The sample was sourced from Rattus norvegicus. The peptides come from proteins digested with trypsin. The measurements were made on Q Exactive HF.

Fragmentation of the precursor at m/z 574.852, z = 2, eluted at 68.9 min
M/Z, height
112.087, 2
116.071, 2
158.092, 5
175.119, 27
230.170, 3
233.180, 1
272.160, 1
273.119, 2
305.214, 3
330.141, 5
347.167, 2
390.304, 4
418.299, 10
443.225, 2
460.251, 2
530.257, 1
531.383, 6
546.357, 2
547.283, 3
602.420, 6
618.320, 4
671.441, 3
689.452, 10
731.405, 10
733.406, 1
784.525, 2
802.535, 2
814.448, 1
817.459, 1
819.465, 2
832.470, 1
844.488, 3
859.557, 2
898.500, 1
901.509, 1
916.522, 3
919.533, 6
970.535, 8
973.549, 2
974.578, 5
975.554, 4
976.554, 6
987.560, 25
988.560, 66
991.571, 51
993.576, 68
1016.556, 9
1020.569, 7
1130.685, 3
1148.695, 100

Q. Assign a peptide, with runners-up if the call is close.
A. [+304.2071]-ILASLGDR 0.99

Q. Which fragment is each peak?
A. {"immonium R-NH3": 112.087, "y1-NH3": 158.092, "y1": 175.119, "internal LAS": 272.160, "y2-NH3": 273.119, "tag ion": 305.214, "y3-NH3": 330.141, "y3": 347.167, "a1": 390.304, "b1": 418.299, "y4-NH3": 443.225, "y4": 460.251, "y5-NH3": 530.257, "b2": 531.383, "y5": 547.283, "b3": 602.420, "y6": 618.320, "b4-H2O": 671.441, "b4": 689.452, "y7": 731.405, "b5-H2O": 784.525, "b5": 802.535, "b6": 859.557, "b7": 974.578, "p": 1148.695}

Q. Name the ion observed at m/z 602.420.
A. Ion: b3. m/z: 602.420. Corresponds to the first 3 residues (ILA), charge 1+.